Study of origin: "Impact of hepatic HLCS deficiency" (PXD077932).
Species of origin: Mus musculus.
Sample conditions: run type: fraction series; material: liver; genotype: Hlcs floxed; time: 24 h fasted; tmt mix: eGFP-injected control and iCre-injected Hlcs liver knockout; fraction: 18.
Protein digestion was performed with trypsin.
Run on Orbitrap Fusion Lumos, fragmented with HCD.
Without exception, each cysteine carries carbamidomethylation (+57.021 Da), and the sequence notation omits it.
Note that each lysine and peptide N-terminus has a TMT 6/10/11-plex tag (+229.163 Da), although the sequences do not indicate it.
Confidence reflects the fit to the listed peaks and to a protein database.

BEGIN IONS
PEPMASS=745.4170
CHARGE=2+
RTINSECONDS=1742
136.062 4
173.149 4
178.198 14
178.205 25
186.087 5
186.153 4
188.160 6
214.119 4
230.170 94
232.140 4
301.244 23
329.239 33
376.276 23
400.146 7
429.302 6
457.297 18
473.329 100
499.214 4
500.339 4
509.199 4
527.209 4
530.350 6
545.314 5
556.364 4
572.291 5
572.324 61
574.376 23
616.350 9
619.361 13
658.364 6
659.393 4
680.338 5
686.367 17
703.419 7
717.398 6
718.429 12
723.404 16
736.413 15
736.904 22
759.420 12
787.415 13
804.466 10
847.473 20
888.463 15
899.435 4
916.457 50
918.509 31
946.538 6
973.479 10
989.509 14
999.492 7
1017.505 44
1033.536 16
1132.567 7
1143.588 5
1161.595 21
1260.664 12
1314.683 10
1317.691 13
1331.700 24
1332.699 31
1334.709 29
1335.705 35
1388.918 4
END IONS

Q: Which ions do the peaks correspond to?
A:
- y1 +K, 376.276
- y2 +P, 473.329
- y3 +T, 574.376
- y4 +E, 703.419
- y5 +T, 804.466
- y6 +N, 918.509
- y7 +D, 1033.536
- y8 +Q, 1161.595
- b1 +V, 329.239
- b2 +Q, 457.297
- b3 +D, 572.324
- b4 +N, 686.367
- b5 +T, 787.415
- b6 +E, 916.457
- b7 +T, 1017.505
- y3-18, 556.364
- y8-18, 1143.588
- y8-18^2, 572.291
- b6-17, 899.435
- b7-18, 999.492
- a1, 301.244
- a2, 429.302
- a5, 759.420
- a6, 888.463
- a7, 989.509
- parent-18^2, 736.413
- parent-17^2, 736.904
- cleaved tag, 230.170

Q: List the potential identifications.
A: VQDNTETPK (99%)